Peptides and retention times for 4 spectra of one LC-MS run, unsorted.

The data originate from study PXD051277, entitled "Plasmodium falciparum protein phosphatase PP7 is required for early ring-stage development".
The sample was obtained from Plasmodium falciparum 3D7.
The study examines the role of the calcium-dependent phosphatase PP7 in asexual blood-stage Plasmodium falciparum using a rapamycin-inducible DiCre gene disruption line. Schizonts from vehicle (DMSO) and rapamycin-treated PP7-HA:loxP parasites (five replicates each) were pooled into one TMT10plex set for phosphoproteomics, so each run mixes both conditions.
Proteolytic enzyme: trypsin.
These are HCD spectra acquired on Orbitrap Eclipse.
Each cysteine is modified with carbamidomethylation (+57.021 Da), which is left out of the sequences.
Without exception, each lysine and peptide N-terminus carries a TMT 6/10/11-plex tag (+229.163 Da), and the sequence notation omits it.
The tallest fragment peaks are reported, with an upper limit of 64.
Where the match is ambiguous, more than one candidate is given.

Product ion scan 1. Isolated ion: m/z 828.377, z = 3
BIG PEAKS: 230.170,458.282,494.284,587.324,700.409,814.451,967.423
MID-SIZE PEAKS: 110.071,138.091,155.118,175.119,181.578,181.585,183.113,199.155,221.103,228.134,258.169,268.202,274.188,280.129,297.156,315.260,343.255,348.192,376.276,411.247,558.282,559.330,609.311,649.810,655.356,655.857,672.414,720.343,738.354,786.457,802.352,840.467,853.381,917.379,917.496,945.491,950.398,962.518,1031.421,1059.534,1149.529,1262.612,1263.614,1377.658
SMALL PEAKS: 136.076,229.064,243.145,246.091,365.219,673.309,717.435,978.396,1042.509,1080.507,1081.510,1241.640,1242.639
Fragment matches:
110.071,Imm-H
175.119,y1
228.134,internal LN
230.170,intact tag
246.091,internal NM
274.188,y2
315.260,a1
343.255,b1
411.247,y3
458.282,b2
494.284,y4-CH4SO
558.282,y4
559.330,a3
587.324,b3
609.311,y5-CH4SO
672.414,a4
673.309,y5
700.409,b4
738.354,y6-CH4SO
786.457,a5
802.352,y6
814.451,b5
853.381,y7-CH4SO
917.379,y7
917.496,a6
945.491,b6
967.423,y8-CH4SO
1031.421,y8
1042.509,b7-NH3
1059.534,b7
1080.507,y9-CH4SO
1081.510,y9-CH4SO isotope
1241.640,b9-H3PO4
1242.639,b9-H3PO4 isotope
Assignment: IDELNMNLS(+79.97)INDEDM(+15.99)HVR (prob. 99%)
Eluted at 102.0 min

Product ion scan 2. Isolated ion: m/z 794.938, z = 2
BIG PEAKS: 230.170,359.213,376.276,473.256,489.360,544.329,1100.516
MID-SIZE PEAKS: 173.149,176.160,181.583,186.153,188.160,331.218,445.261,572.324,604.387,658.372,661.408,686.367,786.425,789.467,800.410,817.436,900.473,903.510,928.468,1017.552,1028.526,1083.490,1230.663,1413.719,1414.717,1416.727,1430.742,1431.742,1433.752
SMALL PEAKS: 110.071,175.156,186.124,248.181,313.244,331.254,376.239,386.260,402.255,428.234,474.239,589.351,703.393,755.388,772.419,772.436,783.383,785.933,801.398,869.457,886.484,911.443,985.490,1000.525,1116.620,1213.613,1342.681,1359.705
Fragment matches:
230.170,intact tag
331.218,a1
359.213,b1
376.276,y1
445.261,a2
473.256,b2
489.360,y2
544.329,a3
572.324,b3
604.387,y3
658.372,a4
661.408,y4
686.367,b4
772.419,a5
772.436,y5-NH3
783.383,b5-NH3
785.933,p-H2O++
786.425,p-NH3++
789.467,y5
800.410,b5
886.484,y6-NH3
900.473,a6
903.510,y6
911.443,b6-NH3
928.468,b6
985.490,b7
1000.525,y7-NH3
1017.552,y7
1083.490,b8-NH3
1100.516,b8
1116.620,y8
1230.663,y9
Assignment: ENVNNQGDIK (prob. 99%)
Eluted at 34.5 min

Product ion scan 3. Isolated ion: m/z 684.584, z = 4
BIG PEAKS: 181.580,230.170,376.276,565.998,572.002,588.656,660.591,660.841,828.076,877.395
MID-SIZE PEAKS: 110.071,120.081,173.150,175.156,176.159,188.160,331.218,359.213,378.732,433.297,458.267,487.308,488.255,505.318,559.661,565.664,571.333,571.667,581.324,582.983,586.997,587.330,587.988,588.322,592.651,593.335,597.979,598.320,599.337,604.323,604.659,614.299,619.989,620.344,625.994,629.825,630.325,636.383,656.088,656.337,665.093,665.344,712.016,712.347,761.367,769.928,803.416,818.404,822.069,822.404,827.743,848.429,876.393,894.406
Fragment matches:
120.081,Imm-F
230.170,intact tag
331.218,a1
359.213,b1
376.276,y1
487.308,y2-H2O
488.255,b2
505.318,y2
587.988,y11+++
614.299,b4-H3PO4
620.344,y3
761.367,b5-H3PO4
848.429,y5
876.393,b6-H3PO4
Assignment: EEGS(+79.97)FDLGKRDDNNDEK (prob. 99%)
Eluted at 61.9 min

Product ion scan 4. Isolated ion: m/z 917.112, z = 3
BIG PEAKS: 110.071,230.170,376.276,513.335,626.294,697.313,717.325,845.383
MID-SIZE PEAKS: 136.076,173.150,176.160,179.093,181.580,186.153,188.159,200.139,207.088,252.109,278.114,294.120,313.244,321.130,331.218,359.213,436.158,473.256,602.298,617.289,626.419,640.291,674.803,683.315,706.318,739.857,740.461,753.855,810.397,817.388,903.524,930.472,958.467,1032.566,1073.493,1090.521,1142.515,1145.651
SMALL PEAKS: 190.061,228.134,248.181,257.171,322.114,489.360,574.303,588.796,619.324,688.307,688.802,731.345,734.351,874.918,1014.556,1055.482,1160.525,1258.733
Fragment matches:
110.071,Imm-H
136.076,Imm-Y
200.139,internal NI-CO
228.134,internal NI
230.170,intact tag
252.109,internal HN
257.171,y2++
278.114,internal YN
331.218,a1
359.213,b1
376.276,y1
473.256,b2
513.335,y2
574.303,a3
602.298,b3
626.419,y3
640.291,b9-H3PO4++
697.313,b10-H3PO4++
717.325,b4
740.461,y4
753.855,b11-H3PO4++
810.397,b12-H3PO4++
817.388,a5
845.383,b5
874.918,b13-H3PO4++
903.524,y5
930.472,a6
958.467,b6
1014.556,y6-H2O
1032.566,y6
1055.482,b7-H2O
1073.493,b7
1142.515,b8-H3PO4
1145.651,y7
1258.733,y8
Assignment: ENEDQLDS(+79.97)HNILEYNIHK (prob. 99%)
Eluted at 82.7 min